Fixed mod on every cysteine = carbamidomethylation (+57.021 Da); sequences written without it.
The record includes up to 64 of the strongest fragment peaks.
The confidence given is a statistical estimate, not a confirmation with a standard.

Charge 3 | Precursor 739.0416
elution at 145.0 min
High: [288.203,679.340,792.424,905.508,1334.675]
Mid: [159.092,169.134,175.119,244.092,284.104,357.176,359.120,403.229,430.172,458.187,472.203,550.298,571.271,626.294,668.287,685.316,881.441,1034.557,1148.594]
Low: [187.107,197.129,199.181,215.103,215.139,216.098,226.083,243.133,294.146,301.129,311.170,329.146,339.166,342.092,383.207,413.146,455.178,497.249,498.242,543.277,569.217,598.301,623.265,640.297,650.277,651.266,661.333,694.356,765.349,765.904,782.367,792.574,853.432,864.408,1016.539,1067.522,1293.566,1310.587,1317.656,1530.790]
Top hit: VDNELNPVWNEILEFDLR
Confidence: 0.99
Alternative assignments: none
Modifications: none
Chemical formula: C100H151N25O32
Precursor error: +3.3 ppm
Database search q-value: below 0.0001
Source protein: Myoferlin (Myof, Q69ZN7)
Position in protein: 38-55
Protein's organism: Mus musculus
Peak annotations: 175.119 [y1], 288.203 [y2], 403.229 [y3], 550.298 [y4], 679.340 [y5], 792.424 [y6], 905.508 [y7], 1034.557 [y8], 1148.594 [y9], 1334.675 [y10], 1530.790 [y12], 765.904 [y12++], 215.103 [b2], 329.146 [b3], 458.187 [b4], 571.271 [b5], 685.316 [b6], 782.367 [b7], 881.441 [b8], 1067.522 [b9], 661.333 [y5-H2O], 1016.539 [y8-H2O], 1317.656 [y10-NH3], 668.287 [b6-NH3], 765.349 [b7-NH3], 864.408 [b8-NH3], 1293.566 [b11-NH3], 187.107 [a2], 543.277 [a5], 169.134 [int PV-CO], 197.129 [int PV], 215.139 [int EL-CO], 216.098 [int NE-CO], 226.083 [int NE-H2O], 243.133 [int EL], 244.092 [int NE], 301.129 [int WN], 311.170 [int NPV], 339.166 [int NEL-H2O], 357.176 [int NEL], 359.120 [int DNE], 383.207 [int PVW], 430.172 [int WNE], 472.203 [int DNEL], 497.249 [int NPVW], 626.294 [int PVWNE], 159.092 [W immonium]

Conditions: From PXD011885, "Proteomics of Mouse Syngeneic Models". Derived from Mus musculus. The sample: strain: 4T1; tumor type: breast cancer; extract: membrane-enriched fraction. The peptides come from proteins digested with trypsin. Precursors were fragmented using HCD; instrument: Q Exactive.